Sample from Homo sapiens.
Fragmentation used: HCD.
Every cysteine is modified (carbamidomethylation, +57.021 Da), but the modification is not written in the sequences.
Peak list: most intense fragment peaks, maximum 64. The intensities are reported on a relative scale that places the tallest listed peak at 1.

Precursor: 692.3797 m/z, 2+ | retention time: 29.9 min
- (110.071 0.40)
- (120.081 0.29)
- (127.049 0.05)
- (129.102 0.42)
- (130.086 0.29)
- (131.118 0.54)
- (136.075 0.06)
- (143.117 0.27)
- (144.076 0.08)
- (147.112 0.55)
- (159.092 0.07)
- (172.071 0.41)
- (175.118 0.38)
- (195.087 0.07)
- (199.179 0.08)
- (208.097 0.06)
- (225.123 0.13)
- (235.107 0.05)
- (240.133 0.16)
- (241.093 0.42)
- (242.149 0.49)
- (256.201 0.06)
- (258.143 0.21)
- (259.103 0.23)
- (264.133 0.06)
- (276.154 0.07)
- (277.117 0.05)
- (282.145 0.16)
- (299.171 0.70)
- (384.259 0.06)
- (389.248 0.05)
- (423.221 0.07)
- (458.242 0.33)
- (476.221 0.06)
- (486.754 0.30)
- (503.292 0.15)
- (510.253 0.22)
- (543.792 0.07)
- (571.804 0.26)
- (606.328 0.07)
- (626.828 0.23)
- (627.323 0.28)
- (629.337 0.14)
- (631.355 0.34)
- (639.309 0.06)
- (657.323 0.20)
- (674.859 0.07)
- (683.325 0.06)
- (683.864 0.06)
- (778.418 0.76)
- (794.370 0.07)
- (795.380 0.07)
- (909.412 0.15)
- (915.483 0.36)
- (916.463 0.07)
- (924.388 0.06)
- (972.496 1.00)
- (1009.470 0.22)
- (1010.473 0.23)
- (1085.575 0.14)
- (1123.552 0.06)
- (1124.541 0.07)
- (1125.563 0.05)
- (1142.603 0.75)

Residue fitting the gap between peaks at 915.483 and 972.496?
For a gap of 57.013, the match is glycine (G), with residue mass 57.021.

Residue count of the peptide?
A total of 12 residues.

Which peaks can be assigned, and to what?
{"110.07": "imm H", "120.08": "imm F", "175.12": "y1", "195.09": "internal GH", "225.12": "b2-NH3", "242.15": "b2", "282.15": "b3-NH3", "299.17": "b3", "389.25": "y3", "458.24": "y7²⁺", "486.75": "y8²⁺", "503.29": "y4", "571.80": "y10²⁺", "606.33": "b6", "626.83": "y11-H2O²⁺", "627.32": "y11-NH3²⁺", "631.36": "y5", "683.86": "prec-NH3²⁺", "778.42": "y6", "915.48": "y7", "972.50": "y8", "1085.58": "y9", "1142.60": "y10"}

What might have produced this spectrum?
LQGIGHFQNTIR (0.99)

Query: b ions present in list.
b2, b3 and b6.